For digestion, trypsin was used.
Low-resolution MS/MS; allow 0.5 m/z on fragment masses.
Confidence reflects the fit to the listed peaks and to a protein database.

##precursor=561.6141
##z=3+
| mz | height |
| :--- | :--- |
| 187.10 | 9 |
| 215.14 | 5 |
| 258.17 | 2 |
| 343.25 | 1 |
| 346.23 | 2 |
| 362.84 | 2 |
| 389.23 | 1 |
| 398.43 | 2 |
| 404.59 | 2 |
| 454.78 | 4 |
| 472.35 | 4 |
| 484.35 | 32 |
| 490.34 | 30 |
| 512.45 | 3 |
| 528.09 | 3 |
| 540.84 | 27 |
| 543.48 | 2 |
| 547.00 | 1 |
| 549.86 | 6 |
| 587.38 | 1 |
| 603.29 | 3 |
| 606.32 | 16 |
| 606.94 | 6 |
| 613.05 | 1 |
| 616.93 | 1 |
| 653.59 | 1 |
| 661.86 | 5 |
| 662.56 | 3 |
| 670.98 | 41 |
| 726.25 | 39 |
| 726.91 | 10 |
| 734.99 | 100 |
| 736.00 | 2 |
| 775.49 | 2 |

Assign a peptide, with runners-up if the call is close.
TLQEMGDIAHQLGNR
Est. probability: 0.99
Other candidates: none

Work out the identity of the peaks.
734.99 → y_13²⁺
670.98 → y_12²⁺
490.34 → y_13³⁺
540.84 → y_10²⁺
606.32 → y_11²⁺
187.10 → a_2
661.86 → y_12-H2O²⁺
215.14 → b_2
454.78 → y_8²⁺
472.35 → b_4
528.09 → y_14³⁺
512.45 → y_9²⁺
603.29 → b_5
398.43 → y_7²⁺
362.84 → y_6²⁺

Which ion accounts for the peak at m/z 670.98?
The signal at m/z 670.98 is annotated y_12²⁺: the last 12 residues (EMGDIAHQLGNR), charge 2+.

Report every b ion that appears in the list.
b2, b4 and b5.